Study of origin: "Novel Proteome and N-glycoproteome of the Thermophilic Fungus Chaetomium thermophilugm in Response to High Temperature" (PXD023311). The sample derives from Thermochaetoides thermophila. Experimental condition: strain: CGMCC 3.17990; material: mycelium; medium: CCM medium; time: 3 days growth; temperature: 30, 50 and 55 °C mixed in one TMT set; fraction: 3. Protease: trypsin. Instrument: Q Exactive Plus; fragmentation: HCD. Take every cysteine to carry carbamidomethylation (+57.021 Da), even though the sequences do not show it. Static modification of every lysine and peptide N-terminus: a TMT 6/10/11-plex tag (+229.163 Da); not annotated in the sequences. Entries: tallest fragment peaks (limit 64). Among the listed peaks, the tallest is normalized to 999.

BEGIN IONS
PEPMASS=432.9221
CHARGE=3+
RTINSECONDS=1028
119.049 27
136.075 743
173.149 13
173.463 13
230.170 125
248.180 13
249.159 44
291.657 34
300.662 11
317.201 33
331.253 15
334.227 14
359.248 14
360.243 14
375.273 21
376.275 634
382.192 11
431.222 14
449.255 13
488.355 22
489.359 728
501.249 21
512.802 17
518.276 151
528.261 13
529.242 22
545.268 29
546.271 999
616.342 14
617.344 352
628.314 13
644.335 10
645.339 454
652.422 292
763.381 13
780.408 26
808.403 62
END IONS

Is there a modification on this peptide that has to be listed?
No, nothing to report.

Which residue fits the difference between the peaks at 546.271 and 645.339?
The difference is 99.068, which corresponds to valine (V), residue mass 99.068.

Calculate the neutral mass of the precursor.
The expression (m/z − 1.00728) × 3 evaluates to 1295.744 Da.

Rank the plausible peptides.
SDNVYLK
Est. probability: 98%
Close rivals: -

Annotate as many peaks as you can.
376.275 -> y1, 489.359 -> y2, 652.422 -> y3, 317.201 -> b1, 546.271 -> b3, 645.339 -> b4, 808.403 -> b5, 359.248 -> y1-NH3, 528.261 -> b3-H2O, 529.242 -> b3-NH3, 628.314 -> b4-NH3, 518.276 -> a3, 617.344 -> a4, 780.408 -> a5, 136.075 -> immonium Y, 230.170 -> whole tag

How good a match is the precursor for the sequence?
Expected m/z 432.9236; deviation -3.6 ppm.

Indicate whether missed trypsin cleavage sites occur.
None.